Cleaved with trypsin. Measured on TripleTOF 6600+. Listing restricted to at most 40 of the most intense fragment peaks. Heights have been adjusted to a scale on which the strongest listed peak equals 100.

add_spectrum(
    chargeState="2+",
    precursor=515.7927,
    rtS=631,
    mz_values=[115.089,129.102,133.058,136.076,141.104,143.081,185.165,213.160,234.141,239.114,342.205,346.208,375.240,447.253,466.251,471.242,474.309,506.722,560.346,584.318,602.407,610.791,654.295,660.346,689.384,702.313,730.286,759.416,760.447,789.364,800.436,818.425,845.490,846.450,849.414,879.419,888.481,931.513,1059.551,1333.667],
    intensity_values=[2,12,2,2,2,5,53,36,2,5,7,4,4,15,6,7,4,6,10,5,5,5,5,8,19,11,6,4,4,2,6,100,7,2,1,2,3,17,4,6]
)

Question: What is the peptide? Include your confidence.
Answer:
1. VIEEITAQK [very high, 99%]

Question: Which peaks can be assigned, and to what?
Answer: 818.425 = y7, 185.165 = a2, 213.160 = b2, 689.384 = y6, 931.513 = y8, 447.253 = y4, 129.102 = y1-H2O, 560.346 = y5, 342.205 = b3, 471.242 = b4, 466.251 = y8²⁺, 584.318 = b5, 346.208 = y3

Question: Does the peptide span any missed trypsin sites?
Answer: Zero missed sites.